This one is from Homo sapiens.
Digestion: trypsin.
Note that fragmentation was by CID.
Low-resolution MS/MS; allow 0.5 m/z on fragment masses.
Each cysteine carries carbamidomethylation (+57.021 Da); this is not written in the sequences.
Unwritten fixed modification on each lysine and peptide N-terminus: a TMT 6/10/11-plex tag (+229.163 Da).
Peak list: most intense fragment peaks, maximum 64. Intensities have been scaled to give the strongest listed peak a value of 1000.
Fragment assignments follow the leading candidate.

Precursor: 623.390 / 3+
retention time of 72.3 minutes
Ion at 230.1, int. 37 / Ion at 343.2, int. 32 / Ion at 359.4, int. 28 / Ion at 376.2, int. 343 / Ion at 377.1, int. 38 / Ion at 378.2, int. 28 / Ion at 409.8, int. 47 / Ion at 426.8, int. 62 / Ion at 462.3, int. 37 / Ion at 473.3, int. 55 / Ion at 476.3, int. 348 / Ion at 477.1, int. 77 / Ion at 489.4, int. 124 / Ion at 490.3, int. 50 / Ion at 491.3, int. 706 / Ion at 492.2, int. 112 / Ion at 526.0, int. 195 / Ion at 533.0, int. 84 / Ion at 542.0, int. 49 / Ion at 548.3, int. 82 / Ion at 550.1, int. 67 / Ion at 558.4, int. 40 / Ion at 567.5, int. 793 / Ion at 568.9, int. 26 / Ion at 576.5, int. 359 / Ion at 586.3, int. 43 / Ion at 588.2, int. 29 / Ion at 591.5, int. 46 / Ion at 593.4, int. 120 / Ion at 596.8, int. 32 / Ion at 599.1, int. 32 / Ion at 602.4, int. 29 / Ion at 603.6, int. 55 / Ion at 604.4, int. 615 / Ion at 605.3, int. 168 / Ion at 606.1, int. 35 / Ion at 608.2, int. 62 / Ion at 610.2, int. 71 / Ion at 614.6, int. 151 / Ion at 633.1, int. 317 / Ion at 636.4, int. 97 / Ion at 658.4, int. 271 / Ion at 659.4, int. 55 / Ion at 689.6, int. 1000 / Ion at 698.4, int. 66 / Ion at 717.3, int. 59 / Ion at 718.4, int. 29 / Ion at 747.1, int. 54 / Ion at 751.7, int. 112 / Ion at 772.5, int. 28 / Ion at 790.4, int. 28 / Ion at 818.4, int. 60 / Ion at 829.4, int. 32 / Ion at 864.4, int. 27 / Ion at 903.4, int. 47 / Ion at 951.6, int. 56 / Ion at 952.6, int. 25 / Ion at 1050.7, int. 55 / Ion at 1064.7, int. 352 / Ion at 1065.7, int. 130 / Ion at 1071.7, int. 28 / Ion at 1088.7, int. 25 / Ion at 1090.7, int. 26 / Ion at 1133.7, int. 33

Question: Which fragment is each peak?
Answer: y1 (376.2) | y2 (491.3) | y3 (604.4) | y4 (717.3) | y5 (818.4) | b4 (658.4) | b6(2+) (426.8) | b7 (951.6) | b7(2+) (476.3) | b8 (1050.7) | b8(2+) (526.0) | b9(2+) (576.5) | b10(2+) (633.1) | b11(2+) (689.6) | b12(2+) (747.1) | y2-H2O (473.3) | y8-H2O(2+) (548.3) | b9-H2O(2+) (567.5) | y1+i (377.1) | y2+i (492.2) | y3+i (605.3) | b4+i (659.4) | y4+i (718.4) | b7+i (952.6)

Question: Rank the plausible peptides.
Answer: VVTEPPVVTLLDK
Confidence: high

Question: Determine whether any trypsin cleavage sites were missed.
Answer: Count: 0.

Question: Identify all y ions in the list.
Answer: y1, y2, y3, y4 and y5.